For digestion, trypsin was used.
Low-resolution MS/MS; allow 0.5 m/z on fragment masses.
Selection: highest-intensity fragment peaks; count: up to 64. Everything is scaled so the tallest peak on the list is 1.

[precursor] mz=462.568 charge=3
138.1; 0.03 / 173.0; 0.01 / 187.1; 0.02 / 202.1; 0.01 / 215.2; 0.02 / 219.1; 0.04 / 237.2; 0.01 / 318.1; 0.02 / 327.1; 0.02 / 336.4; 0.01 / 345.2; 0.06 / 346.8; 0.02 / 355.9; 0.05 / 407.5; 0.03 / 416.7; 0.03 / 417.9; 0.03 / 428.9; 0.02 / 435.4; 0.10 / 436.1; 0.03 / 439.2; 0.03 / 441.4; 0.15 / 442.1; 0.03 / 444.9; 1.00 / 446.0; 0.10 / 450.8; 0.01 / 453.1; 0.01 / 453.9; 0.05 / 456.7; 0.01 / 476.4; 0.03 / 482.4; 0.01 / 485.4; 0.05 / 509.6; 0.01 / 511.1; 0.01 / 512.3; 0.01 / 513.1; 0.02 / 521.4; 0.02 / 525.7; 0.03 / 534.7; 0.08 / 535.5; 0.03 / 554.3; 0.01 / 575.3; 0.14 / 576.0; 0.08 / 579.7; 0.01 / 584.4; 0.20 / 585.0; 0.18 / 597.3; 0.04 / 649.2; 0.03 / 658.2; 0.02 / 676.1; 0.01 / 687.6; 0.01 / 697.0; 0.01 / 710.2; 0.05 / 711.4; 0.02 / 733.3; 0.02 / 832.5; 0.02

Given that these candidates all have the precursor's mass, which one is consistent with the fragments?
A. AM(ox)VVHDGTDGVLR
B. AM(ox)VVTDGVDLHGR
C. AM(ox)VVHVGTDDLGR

Pick C, AM(ox)VVHVGTDDLGR. Match counts for b and y ions: 9 for A, 9 for B and 18 for C.

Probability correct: 99%
Labelled peaks:
| m/z | ion |
|---|---|
| 215.2 | y2-NH3 |
| 219.1 | b2 |
| 345.2 | y3 |
| 355.9 | b7++ |
| 416.7 | y8++ |
| 485.4 | y9++ |
| 521.4 | b10++ |
| 534.7 | y10++ |
| 575.3 | y5 |
| 584.4 | y11++ |
| 597.3 | b12-H2O++ |
| 733.3 | y7 |